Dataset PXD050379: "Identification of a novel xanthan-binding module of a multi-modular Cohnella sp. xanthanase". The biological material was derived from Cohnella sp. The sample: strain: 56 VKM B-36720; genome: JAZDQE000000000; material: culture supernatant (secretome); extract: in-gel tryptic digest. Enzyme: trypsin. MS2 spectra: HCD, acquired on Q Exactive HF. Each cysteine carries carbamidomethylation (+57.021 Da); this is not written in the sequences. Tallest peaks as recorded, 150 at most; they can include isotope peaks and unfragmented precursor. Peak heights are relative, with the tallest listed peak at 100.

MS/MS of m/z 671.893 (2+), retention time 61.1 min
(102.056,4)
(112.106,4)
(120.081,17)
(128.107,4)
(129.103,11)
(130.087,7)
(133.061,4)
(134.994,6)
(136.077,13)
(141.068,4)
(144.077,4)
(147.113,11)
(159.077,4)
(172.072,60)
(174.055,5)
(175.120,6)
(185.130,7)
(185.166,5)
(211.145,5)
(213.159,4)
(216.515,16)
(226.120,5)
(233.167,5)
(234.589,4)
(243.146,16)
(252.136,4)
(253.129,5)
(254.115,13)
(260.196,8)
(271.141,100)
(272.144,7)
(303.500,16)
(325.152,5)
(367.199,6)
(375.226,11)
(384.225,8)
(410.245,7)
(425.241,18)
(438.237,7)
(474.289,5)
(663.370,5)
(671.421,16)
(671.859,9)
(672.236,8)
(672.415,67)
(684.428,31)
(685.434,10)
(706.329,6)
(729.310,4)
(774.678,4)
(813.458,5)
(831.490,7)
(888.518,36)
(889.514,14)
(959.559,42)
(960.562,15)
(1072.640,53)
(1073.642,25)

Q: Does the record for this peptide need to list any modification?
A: None.

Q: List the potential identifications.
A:
1) NGVLAGFPLVDIK [99%]

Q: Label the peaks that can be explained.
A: immonium F = 120.081; y1-H2O = 129.103; y1-NH3 = 130.087; a2 = 144.077; y1 = 147.113; b2 = 172.072; internal LA = 185.130; internal VL-CO = 185.166; internal PL = 211.145; internal VL = 213.159; a3 = 243.146; b3-H2O = 253.129; b3-NH3 = 254.115; y2 = 260.196; b3 = 271.141; b3 isotope = 272.144; b4-NH3 = 367.199; y3 = 375.226; b4 = 384.225; internal PLVD = 425.241; b5-NH3 = 438.237; y4 = 474.289; prec-NH3²⁺ = 663.370; y6 = 684.428; y6 isotope = 685.434; y7 = 831.490; y8 = 888.518; y8 isotope = 889.514; y9 = 959.559; y9 isotope = 960.562; y10 = 1072.640; y10 isotope = 1073.642

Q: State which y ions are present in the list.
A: y1, y2, y3, y4, y6, y7, y8, y9 and y10.